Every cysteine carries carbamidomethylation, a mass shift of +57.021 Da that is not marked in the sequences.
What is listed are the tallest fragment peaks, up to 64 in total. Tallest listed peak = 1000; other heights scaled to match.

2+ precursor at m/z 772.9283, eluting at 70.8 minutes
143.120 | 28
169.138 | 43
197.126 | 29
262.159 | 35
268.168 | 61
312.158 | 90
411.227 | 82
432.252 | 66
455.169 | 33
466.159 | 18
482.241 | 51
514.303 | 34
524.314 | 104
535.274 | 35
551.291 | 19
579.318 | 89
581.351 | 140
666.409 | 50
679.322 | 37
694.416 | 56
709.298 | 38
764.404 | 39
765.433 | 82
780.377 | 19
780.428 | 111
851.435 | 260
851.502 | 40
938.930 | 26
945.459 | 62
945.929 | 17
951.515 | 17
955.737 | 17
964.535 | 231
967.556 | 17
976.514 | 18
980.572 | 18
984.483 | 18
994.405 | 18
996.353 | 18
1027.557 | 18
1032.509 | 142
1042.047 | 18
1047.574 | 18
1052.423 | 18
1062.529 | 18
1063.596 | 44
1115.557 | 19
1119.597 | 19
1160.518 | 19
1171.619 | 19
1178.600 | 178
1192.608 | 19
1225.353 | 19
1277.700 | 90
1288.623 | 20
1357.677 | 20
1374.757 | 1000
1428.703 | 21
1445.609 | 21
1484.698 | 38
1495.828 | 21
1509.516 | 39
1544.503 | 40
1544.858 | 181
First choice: GLPVDVLANSFGISR (very strong, 99%)
Calculated monoisotopic mass: 1543.8358 Da; Explained intensity: 62%; Bond coverage: 8 of 14; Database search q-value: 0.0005; Measured neutral mass: 1543.842 Da; Order taken from the database: G1-L2, A8-S10, G12-R15
What each peak is: 143.12 [a2] | 268.17 [b3] | 312.16 [internal PVD] | 411.23 [internal PVDV] | 432.25 [y4] | 524.31 [internal PVDVL] | 579.32 [y5] | 694.42 [b7] | 764.40 [parent-NH3++] | 851.44 [y8] | 964.54 [y9] | 1063.60 [y10] | 1178.60 [y11] | 1277.70 [y12] | 1374.76 [y13] | 1544.86 [parent]

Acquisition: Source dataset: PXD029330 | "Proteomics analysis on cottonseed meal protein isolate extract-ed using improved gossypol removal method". Taxon: Gossypium hirsutum. Sample details: material: cottonseed meal protein isolate; treatment: gossypol removal (phosphoric acid in ethanol). Proteolysis: trypsin. The instrument in this experiment was TripleTOF 6600.